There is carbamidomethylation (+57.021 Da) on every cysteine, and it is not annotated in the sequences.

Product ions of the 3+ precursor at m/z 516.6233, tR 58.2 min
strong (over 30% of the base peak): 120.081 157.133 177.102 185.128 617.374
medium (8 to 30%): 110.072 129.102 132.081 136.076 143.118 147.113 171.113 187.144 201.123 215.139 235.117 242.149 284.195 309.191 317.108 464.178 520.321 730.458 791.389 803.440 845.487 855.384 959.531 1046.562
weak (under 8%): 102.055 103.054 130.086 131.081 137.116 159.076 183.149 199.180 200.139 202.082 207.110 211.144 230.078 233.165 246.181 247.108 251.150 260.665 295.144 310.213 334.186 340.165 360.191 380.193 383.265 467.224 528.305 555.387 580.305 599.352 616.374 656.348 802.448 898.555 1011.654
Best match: ALGLFSNDIPHVVR[Label:13C(6)15N(4)]
Confidence in the match: near certain
Mods: a heavy SILAC label on R14 | Elemental formula: C64[13C]6H112N16[15N]4O19 | Monoisotopic mass: 1546.8495 Da | Bond coverage: 10 of 13 | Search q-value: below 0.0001 | Protein's organism: Homo sapiens | Observed mass: 1546.848 Da
Fragment annotation:
imm H: 110.07
imm F: 120.08
int(LG-CO): 143.12
a2: 157.13
int(LG): 171.11
int(IP-CO): 183.15
b2: 185.13
int(SN): 202.08
int(IP): 211.14
int(ND): 230.08
int(PH): 235.12
b3: 242.15
y4^2+: 260.67
y2: 284.20
y5^2+: 309.19
int(SND): 317.11
int(PHV): 334.19
y3: 383.27
int(FSND): 464.18
y4: 520.32
y5: 617.37
y6: 730.46
y7: 845.49
y8: 959.53
y9: 1046.56

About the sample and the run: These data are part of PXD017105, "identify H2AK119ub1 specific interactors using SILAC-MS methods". The sample originates from Homo sapiens. The sample: strain: HEK293T; material: nuclear extract pull-down; extract: mononucleosome pull-down, in-gel digest; bait: H2AK119ub1 mononucleosome and unmodified H2A mononucleosome mixed. Protease: trypsin. Data were collected with HCD fragmentation on Q Exactive.